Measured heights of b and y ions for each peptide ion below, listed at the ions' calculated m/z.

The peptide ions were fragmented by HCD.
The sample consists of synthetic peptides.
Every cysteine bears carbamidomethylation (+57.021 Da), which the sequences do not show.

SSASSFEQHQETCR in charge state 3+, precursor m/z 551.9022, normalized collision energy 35
175.071 39 b2
175.119 26 y1
246.108 8 b3
333.140 5 b4
335.150 5 y2
415.682 19 y6++
436.197 21 y3
479.712 8 y7++
544.233 25 y8++
565.240 23 y4
617.767 48 y9++
661.283 73 y10++
693.298 30 y5
696.284 18 b7
704.799 100 y11++
740.318 63 y12++
783.834 8 y13++
830.357 39 y6
958.416 16 y7
1087.458 15 y8

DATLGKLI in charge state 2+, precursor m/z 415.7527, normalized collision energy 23
132.102 35 y1
187.071 54 b2
245.186 50 y2
272.197 7 y5++
288.119 39 b3
322.721 36 y6++
350.205 2 b7++
358.239 2 y7++
373.281 5 y3
401.203 4 b4
430.302 100 y4
458.225 4 b5
543.386 62 y5
586.320 7 b6
644.434 75 y6
699.404 31 b7

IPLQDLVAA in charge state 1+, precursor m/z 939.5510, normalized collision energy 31
161.092 1 y2
211.144 25 b2
260.160 1 y3
324.228 7 b3
373.245 1 y4
452.287 14 b4
567.314 100 b5
616.330 2 y6
680.398 33 b6
729.414 1 y7
779.466 18 b7
826.467 3 y8
850.503 5 b8

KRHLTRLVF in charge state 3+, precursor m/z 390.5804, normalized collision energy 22
166.086 75 y1
211.635 12 b3++
265.155 3 y2
268.177 18 b4++
318.701 3 b5++
374.739 9 y6++
396.751 7 b6++
422.262 12 b3
443.269 11 y7++
453.293 10 b7++
502.827 100 b8++
521.319 17 y8++
534.340 8 y4
635.388 43 y5
636.394 13 b5
748.472 14 y6

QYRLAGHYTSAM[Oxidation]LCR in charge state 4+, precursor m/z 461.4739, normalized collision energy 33
175.119 35 y1
224.619 3 b3++
224.620 3 y3++
298.138 4 y4++
335.150 56 y2
413.720 28 b7++
448.230 100 b3
448.234 100 y3
495.251 21 b8++
545.775 17 b9++
561.314 13 b4
572.277 17 y14+++
589.291 23 b10++
595.269 18 y4
624.810 15 b11++
632.352 5 b5
666.306 6 y5
753.338 6 y6
826.432 20 b7
854.386 4 y7
989.495 3 b8

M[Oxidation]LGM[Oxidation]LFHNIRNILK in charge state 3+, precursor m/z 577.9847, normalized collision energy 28
147.113 12 y1
187.144 2 y3++
244.166 2 y4++
260.197 4 y2
261.127 14 b2
318.148 3 b3
435.780 2 y7++
465.184 2 b4
504.309 7 y8++
577.843 36 y9++
634.385 8 y10++
643.425 1 y5
680.337 2 b11++
707.903 10 y11++
736.414 100 y12++
756.509 1 y6
792.956 16 y13++
862.395 1 b7
1007.611 1 y8

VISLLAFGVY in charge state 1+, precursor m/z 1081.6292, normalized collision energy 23
300.192 2 b3
413.276 15 b4
485.239 6 y4
526.360 22 b5
556.277 11 y5
597.397 50 b6
669.361 10 y6
744.465 48 b7
782.445 4 y7
801.487 61 b8
869.477 4 y8
900.555 100 b9

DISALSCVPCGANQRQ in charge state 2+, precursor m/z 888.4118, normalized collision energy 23
147.076 1 y1
229.118 3 b2
303.178 3 y2
316.150 2 b3
387.187 11 b4
431.236 2 y3
465.714 1 y8++
500.271 11 b5
515.248 1 y9++
545.279 5 y4
587.304 6 b6
595.264 1 y10++
616.316 1 y5
638.780 2 y11++
673.338 4 y6
695.322 4 y12++
730.840 2 y13++
747.334 4 b7
774.356 5 y14++
833.368 2 y7
846.403 12 b8
930.421 100 y8
943.455 1 b9
1029.489 11 y9
1103.486 1 b10
1189.520 9 y10
1231.545 1 b12
1276.552 16 y11
1389.636 2 y12
1460.673 1 y13